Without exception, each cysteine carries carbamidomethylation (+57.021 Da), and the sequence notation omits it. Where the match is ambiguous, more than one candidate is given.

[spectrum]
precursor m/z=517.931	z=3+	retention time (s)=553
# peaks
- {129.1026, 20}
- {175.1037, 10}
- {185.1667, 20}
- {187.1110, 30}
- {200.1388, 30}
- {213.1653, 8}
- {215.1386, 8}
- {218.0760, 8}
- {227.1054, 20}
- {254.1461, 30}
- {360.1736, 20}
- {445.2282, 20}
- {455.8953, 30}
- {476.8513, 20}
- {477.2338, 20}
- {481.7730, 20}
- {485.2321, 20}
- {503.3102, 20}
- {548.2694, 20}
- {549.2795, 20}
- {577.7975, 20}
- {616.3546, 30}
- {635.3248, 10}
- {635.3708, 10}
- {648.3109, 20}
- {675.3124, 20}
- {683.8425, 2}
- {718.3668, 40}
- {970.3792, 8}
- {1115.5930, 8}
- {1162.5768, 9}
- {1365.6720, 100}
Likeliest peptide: VSPNGEHIAVADSAGK
How sure: 90%
Also possible: -
Intensity explained: 48%
Cleavages seen: 6 of 15
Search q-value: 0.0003
Measured neutral mass: 1550.771 Da
Fragment assignments: 477.2338 [y5]; 548.2694 [y6]; 718.3668 [y8]; 549.2795 [y11²⁺]; 577.7975 [y12²⁺]; 1365.6720 [y14]; 455.8953 [y14³⁺]; 187.1110 [b2]; 129.1026 [y1-H2O]; 648.3109 [int PNGEHI]

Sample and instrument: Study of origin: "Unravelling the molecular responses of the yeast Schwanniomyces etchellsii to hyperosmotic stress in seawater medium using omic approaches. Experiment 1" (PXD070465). Conditions of this sample: organism: Schwanniomyces etchellsii; strain: CECT 11406; material: yeast cells. The digesting enzyme was trypsin. Source instrument: TripleTOF 6600+.